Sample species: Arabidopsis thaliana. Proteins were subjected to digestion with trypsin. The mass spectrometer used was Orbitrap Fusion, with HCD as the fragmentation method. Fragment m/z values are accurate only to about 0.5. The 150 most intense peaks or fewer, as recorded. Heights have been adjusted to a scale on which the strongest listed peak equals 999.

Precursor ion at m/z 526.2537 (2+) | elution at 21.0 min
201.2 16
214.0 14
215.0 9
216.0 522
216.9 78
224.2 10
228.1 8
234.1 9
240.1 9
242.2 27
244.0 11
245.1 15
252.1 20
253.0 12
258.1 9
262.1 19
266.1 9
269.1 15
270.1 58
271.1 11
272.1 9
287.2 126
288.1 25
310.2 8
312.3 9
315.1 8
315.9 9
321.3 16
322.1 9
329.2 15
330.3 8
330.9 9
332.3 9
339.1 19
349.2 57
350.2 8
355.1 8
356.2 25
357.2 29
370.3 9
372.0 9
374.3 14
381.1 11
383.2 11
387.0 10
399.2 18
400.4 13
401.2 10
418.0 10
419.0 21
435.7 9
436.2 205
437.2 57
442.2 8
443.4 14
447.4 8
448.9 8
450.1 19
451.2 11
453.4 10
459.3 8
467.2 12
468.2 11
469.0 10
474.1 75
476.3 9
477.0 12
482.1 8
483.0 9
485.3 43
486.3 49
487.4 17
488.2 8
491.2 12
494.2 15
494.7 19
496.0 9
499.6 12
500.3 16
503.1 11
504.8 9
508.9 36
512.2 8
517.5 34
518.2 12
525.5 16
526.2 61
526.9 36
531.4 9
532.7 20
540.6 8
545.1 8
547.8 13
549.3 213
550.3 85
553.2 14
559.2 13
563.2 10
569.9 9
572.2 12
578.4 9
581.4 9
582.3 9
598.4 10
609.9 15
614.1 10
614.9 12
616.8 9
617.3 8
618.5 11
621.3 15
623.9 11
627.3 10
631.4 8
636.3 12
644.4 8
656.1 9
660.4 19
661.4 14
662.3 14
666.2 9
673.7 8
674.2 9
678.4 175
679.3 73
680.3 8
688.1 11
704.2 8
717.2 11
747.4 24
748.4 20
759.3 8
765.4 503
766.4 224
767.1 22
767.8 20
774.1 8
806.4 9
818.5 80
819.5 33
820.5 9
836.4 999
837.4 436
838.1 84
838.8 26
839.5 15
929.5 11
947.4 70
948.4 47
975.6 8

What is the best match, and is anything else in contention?
1) SQASEISSSR [99%]

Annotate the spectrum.
b2: 216.0
b3-NH3: 270.1
b3: 287.2
y3: 349.2
y3 iso1: 350.2
b4-H2O: 356.2
b4-NH3: 357.2
y4: 436.2
y4 iso1: 437.2
b5-H2O: 485.3
b5-NH3: 486.3
b5-NH3 iso1: 487.4
precursor-H2O(2+): 517.5
y5: 549.3
y5 iso1: 550.3
y6: 678.4
y6 iso1: 679.3
y7-H2O: 747.4
y7: 765.4
y7 iso1: 766.4
y8-H2O: 818.5
y8: 836.4
y8 iso1: 837.4
y9-NH3: 947.4
y9-NH3 iso1: 948.4

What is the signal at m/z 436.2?
Identity of m/z 436.2: y4 - the last 4 residues (SSSR), charge 1+.

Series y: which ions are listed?
y3, y4, y5, y6, y7 and y8.